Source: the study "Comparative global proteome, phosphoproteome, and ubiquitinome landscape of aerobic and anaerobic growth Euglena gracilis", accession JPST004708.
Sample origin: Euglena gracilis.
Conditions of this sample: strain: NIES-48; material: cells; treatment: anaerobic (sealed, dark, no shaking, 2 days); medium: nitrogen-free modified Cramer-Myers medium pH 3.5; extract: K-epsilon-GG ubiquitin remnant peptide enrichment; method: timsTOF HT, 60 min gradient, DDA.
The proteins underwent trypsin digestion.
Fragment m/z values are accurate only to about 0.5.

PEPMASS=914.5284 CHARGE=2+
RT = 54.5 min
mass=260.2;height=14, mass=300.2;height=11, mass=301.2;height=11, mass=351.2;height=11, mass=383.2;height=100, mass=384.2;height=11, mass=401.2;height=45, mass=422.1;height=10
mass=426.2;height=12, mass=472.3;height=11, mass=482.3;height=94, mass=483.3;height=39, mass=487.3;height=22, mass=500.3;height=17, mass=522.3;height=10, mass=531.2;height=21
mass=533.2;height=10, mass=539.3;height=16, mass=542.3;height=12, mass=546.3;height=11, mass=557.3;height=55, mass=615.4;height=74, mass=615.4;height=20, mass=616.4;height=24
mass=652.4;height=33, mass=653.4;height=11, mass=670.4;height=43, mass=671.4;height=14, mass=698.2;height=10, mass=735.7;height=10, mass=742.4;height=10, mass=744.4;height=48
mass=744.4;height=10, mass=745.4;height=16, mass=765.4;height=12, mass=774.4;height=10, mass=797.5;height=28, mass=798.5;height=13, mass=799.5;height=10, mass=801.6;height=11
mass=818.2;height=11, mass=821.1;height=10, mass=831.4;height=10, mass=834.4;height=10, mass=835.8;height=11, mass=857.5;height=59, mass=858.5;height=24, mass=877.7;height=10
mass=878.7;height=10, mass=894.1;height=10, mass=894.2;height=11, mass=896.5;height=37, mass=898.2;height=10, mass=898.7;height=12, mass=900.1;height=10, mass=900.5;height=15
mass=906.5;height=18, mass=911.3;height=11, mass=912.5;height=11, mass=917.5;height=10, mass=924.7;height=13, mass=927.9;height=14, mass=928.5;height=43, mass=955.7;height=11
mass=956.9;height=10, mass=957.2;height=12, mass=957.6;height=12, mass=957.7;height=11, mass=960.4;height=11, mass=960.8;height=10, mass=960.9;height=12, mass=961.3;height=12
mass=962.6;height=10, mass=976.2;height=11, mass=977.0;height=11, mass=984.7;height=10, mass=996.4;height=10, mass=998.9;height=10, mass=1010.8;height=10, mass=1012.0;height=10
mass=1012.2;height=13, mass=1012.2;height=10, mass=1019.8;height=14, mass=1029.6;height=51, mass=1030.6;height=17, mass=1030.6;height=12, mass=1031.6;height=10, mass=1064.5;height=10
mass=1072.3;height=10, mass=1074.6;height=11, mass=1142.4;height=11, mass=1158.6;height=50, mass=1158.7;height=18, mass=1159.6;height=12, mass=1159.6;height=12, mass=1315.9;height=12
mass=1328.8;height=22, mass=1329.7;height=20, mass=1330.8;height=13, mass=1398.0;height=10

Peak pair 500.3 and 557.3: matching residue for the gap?
Taking the difference yields 57.0, in agreement with glycine (G), residue mass 57.0.

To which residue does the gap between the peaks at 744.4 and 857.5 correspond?
The separation is 113.1, consistent with leucine or isoleucine (L/I) at residue mass 113.1.

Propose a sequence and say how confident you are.
SVITVGIETALEGGQILK (near certain)

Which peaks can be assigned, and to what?
m/z 260.2: y2 +LK
m/z 615.4: y6
m/z 744.4: y7 +E
m/z 857.5: y8 +L
m/z 928.5: y9 +A
m/z 1029.6: y10 +T
m/z 1158.6: y11 +E
m/z 1328.8: y13 +GI
m/z 300.2: b3 +SVI
m/z 401.2: b4 +T
m/z 500.3: b5 +V
m/z 557.3: b6 +G
m/z 670.4: b7 +I
m/z 900.5: b9 +ET
m/z 383.2: b4-H2O
m/z 482.3: b5-H2O
m/z 539.3: b6-H2O
m/z 652.4: b7-H2O
m/z 472.3: a5
m/z 384.2: b4-H2O isotope
m/z 483.3: b5-H2O isotope
m/z 653.4: b7-H2O isotope
m/z 671.4: b7 isotope
m/z 858.5: y8 isotope
m/z 1030.6: y10 isotope
m/z 1329.7: y13 isotope